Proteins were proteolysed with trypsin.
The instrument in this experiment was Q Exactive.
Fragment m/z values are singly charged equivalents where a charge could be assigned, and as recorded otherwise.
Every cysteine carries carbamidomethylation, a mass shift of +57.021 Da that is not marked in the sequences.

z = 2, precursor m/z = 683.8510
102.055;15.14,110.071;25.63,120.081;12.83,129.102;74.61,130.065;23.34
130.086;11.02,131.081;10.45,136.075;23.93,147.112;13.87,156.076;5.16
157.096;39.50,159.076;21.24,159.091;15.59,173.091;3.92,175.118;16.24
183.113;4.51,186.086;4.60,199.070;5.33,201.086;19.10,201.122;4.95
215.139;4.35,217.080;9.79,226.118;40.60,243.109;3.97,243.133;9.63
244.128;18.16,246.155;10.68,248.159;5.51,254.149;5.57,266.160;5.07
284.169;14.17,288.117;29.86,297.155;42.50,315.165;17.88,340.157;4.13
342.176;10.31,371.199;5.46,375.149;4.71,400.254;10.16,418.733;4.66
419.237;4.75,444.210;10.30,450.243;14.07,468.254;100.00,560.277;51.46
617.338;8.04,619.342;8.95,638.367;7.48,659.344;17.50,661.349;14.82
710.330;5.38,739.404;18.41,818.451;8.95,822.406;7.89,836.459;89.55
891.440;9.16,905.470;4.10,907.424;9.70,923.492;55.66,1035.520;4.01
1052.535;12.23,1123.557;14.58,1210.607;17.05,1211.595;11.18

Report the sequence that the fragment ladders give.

The precursor appears at m/z 683.8510 with charge 2+; its neutral mass is 1365.687 Da.

y series from the C-terminal end, starting value H2O + H+ (19.018):
y1 147.112: +128.094 = K
y2 284.169: +137.057 = H
y3 371.199: +87.030 = S
y4 468.254: +97.055 = P
y6 638.367: +170.113 = a gap that fits A + V, or G + L/I (order open)
y7 739.404: +101.037 = T
y8 836.459: +97.055 = P
y9 923.492: +87.033 = S
y10 1052.535: +129.043 = E
y11 1123.557: +71.022 = A
y12 1210.607: +87.050 = S
Remaining mass between the last y ion and MH+: 156.09 = a gap that fits R, or G + V (order open)

b ladder, starting at 1.007 for a proton, read from the N-terminus:
b 157.096: +156.089 = a gap that fits R, or G + V (order open)
b 244.128: +87.032 = S
b 315.165: +71.037 = A
b 444.210: +129.045 = E

From these steps alone: [gap 156.089]SAESPT[gap 170.113]PSHK.

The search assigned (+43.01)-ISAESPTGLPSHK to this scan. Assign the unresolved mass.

156.089 = (+43.01)-I (calculated 156.090)
170.113 = GL (calculated 170.106)
The peptide's calculated mass is 1365.689 Da.

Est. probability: 90%
What each peak is: 102.055 is Imm-E, 110.071 is Imm-H, 129.102 is a1, 130.086 is y1-NH3, 131.081 is SA-CO internal, 147.112 is y1, 157.096 is b1, 159.076 is SA internal, 173.091 is AE-CO internal, 199.070 is ES-H2O internal, 201.086 is AE internal, 217.080 is ES internal, 226.118 is b2-H2O, 244.128 is b2, 266.160 is y2-H2O, 284.169 is y2, 288.117 is SAE internal, 297.155 is b3-H2O, 315.165 is b3, 371.199 is y3, 375.149 is SAES internal, 418.733 is y8^2, 419.237 is y8^2 M+1, 444.210 is b4, 450.243 is y4-H2O, 468.254 is y4, 638.367 is y6, 739.404 is y7, 818.451 is y8-H2O, 836.459 is y8, 905.470 is y9-H2O, 923.492 is y9, 1035.520 is y10-NH3, 1052.535 is y10, 1123.557 is y11, 1210.607 is y12